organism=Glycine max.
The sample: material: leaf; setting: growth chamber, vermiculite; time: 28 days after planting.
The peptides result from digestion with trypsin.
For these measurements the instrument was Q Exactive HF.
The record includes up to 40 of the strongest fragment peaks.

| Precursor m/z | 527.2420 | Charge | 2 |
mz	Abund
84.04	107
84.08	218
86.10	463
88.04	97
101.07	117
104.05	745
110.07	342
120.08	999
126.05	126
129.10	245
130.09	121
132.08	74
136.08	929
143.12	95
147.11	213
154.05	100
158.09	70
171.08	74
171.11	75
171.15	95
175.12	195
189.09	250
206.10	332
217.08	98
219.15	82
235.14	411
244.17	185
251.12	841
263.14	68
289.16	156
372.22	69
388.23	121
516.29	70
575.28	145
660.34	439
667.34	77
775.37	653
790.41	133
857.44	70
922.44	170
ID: MFDGSQVGGR [very high]
Elemental formula: C43H68N14O15S; Calculated mass: 1052.4709 Da; Intensity explained: 48%; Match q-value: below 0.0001; Neutral mass: 1052.469 Da
Peak assignments:
immonium Q-NH3	84.04
immonium D	88.04
immonium Q	101.07
immonium M	104.05
immonium F	120.08
y1-NH3	158.09
y1	175.12
a2	251.12
y3	289.16
y4	388.23
y5	516.29
y7	660.34
y8	775.37
y9	922.44